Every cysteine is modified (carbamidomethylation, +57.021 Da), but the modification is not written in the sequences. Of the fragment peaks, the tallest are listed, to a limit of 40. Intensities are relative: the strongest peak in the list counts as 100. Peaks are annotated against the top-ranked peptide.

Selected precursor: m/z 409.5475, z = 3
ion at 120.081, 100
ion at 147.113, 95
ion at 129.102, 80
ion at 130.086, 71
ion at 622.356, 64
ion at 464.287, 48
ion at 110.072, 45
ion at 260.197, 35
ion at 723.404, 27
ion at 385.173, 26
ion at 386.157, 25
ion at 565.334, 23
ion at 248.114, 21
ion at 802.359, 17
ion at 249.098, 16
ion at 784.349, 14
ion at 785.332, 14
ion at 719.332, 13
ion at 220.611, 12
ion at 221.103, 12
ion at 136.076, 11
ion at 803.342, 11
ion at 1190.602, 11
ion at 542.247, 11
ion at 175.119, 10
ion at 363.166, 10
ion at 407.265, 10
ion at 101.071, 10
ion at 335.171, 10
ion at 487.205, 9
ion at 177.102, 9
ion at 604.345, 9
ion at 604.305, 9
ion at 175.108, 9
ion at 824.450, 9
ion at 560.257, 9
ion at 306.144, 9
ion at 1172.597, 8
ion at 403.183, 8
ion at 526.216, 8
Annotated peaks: 101.071 -> a1, 110.072 -> Imm-H, 120.081 -> Imm-F, 129.102 -> y1-18, 130.086 -> y1-17, 147.113 -> y1, 248.114 -> b2-18, 249.098 -> b2-17, 260.197 -> y2, 306.144 -> int(TGF), 363.166 -> int(GTGF), 385.173 -> b3-18, 386.157 -> b3-17, 403.183 -> b3, 407.265 -> y3, 464.287 -> y4, 487.205 -> b4-17, 565.334 -> y5, 604.345 -> y6-18, 622.356 -> y6, 723.404 -> y7, 802.359 -> b8-18, 803.342 -> b8-17, 824.450 -> y8
Shortlist:
- QHHTTGTGFIK [firm]
Mods: none
Elemental formula: C54H83N17O16
Explained intensity: 82%
Neutral mass: 1225.621 Da
Stretches of unproven order: Q1-H3

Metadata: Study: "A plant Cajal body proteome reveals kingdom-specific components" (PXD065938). Taxonomy: Nicotiana benthamiana. Conditions of this sample: material: leaf; extract: streptavidin-enriched biotinylated proteins; treatment: biotin labelling; method: Q Exactive HF, top7; pooled peak list. Digestion enzyme: trypsin. Processing: isotope clusters collapsed and converted to charge 1; other peaks left as measured.